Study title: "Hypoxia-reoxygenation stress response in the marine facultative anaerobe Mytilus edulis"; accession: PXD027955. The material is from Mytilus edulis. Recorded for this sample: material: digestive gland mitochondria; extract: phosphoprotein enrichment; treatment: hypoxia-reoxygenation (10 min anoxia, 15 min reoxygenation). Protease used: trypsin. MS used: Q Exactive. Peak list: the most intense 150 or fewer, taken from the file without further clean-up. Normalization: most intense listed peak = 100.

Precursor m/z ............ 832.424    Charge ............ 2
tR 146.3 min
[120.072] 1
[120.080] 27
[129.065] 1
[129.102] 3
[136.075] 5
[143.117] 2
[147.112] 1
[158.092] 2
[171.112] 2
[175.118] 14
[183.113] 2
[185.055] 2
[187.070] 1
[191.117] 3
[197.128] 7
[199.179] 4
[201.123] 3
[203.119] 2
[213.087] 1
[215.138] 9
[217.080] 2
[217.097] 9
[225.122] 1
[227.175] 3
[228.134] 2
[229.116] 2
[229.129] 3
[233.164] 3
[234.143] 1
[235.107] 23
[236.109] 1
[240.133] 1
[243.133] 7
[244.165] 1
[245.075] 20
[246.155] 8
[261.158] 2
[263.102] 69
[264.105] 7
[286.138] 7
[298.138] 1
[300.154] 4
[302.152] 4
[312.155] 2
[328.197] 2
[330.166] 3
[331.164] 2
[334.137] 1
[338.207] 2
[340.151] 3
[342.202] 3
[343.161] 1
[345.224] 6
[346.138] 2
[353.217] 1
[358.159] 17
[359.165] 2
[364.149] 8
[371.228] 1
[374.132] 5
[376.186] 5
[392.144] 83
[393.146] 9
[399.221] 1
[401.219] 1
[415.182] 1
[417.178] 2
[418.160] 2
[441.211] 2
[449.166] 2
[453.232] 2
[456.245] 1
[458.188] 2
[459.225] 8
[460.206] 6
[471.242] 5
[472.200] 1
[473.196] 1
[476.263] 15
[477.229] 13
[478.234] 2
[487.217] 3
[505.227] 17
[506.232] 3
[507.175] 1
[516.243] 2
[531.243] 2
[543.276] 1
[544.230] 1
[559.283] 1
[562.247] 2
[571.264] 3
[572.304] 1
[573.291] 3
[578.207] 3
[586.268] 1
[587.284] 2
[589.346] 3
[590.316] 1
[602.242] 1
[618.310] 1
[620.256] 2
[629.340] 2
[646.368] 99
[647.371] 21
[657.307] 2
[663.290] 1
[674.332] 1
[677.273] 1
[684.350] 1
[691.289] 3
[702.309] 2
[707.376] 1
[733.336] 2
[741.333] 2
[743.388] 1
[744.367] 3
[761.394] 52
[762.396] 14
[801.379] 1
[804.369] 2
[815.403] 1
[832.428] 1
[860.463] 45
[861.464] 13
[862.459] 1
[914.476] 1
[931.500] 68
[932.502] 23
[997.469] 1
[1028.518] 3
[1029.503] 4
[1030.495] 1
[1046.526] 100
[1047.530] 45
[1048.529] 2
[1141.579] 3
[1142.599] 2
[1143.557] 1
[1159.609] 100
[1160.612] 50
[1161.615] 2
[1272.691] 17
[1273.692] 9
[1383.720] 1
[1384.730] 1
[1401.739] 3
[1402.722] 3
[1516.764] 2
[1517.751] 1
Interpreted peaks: 120.080 F immonium | 143.117 internal AV-CO | 158.092 y1-NH3+ | 171.112 internal AV | 175.118 y1+ | 187.070 internal DA | 199.179 internal IL-CO | 201.123 internal LD-CO | 215.138 internal EI-CO | 217.080 internal DE-CO | 225.122 internal EI-H2O | 227.175 internal IL | 229.116 internal LD | 229.129 y2-NH3+ | 235.107 a2+ | 236.109 a2+ M+1 | 243.133 internal EI | 245.075 internal DE | 246.155 y2+ | 263.102 b2+ | 264.105 b2+ M+1 | 286.138 internal DAV | 300.154 internal LDA | 302.152 internal GIM | 328.197 y3-NH3+ | 340.151 internal DEI-H2O | 342.202 internal ILD | 343.161 internal AVDG | 345.224 y3+ | 358.159 internal DEI | 359.165 internal DEI M+1 | 364.149 a3+ | 374.132 b3-H2O+ | 392.144 b3+ | 393.146 b3+ M+1 | 399.221 internal LDAV | 401.219 internal GIMV | 417.178 internal DGIM | 471.242 internal DEIL | 476.263 y4+ | 477.229 a4+ | 478.234 a4+ M+1 | 487.217 b4-H2O+ | 505.227 b4+ | 506.232 b4+ M+1 | 589.346 y5+ | 590.316 a5+ | 618.310 b5+ | 629.340 y6-NH3+ | 646.368 y6+ | 647.371 y6+ M+1 | 733.336 b6+ | 743.388 y7-H2O+ | 744.367 y7-NH3+ | 761.394 y7+ | 762.396 y7+ M+1 | 804.369 b7+ | 860.463 y8+ | 861.464 y8+ M+1 | 914.476 y9-NH3+ | 931.500 y9+ | 932.502 y9+ M+1 | 1028.518 y10-H2O+ | 1029.503 y10-NH3+ | 1046.526 y10+ | 1047.530 y10+ M+1 | 1048.529 y10+ M+2 | 1159.609 y11+ | 1160.612 y11+ M+1 | 1161.615 y11+ M+2 | 1272.691 y12+ | 1273.692 y12+ M+1 | 1383.720 y13-H2O+ | 1384.730 y13-H2O+ M+1 | 1401.739 y13+ | 1516.764 y14+
Peptide matches: {"FDEILDAVDGIMVAR": "firm"}
PTMs: none; Formula: C73H118N18O24S; Calculated monoisotopic mass: 1662.8287 Da; Share of listed intensity explained: 89%; Backbone bonds with an ion: 14 of 14; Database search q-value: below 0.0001; Organism: Mytilus edulis; Measured neutral mass: 1662.833 Da